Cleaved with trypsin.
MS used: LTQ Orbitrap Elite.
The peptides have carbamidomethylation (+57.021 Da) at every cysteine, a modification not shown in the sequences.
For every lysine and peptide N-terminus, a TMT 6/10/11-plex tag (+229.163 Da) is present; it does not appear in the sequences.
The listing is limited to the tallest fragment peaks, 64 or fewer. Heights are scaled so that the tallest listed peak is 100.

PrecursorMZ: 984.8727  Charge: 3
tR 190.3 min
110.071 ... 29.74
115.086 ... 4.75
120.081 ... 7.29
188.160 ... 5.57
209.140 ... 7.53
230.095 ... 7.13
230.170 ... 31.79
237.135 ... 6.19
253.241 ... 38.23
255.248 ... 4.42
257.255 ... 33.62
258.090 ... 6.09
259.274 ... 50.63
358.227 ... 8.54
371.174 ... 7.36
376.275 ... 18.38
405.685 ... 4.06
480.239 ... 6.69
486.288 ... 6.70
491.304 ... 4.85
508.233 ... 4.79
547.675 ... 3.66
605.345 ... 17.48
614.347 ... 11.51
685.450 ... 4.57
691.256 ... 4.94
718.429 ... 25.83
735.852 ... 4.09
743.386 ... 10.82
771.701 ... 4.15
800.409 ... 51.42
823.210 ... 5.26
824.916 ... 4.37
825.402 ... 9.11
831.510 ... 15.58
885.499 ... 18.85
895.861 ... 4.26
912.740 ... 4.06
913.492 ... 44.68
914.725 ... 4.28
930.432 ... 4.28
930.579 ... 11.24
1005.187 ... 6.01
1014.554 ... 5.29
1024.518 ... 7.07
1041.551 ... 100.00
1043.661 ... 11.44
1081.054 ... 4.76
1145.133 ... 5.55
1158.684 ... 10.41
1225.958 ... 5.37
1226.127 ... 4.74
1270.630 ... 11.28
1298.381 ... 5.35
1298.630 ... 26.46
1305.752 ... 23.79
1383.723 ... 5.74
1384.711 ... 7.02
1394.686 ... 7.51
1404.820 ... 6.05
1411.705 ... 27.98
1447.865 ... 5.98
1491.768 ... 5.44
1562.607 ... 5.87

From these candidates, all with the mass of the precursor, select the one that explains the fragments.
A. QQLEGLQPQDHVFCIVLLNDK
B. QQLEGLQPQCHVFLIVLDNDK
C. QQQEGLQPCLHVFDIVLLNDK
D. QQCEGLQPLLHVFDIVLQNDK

The peptide is QQQEGLQPCLHVFDIVLLNDK (C). b and y ions with a match: 9 for A, 9 for B, 19 for C and 5 for D.

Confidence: very strong, 99%
Annotated peaks: {"1041.551": "b7", "800.409": "b5", "913.492": "b6", "230.170": "whole tag", "110.071": "immonium H", "1411.705": "b10", "1298.630": "b9", "718.429": "y4", "1305.752": "y9", "885.499": "a6", "376.275": "y1", "605.345": "y3", "831.510": "y5", "614.347": "b3", "1043.661": "y7", "1270.630": "a9", "930.579": "y6", "743.386": "b4", "1158.684": "y8", "358.227": "b1", "209.140": "internal-HV-CO", "1394.686": "b10-NH3", "371.174": "internal-PCL", "120.081": "immonium F", "230.095": "internal-PC-CO", "1024.518": "b7-NH3", "486.288": "b2", "237.135": "internal-HV", "258.090": "internal-PC", "1404.820": "y10", "1383.723": "a10", "491.304": "y2", "508.233": "internal-PCLH"}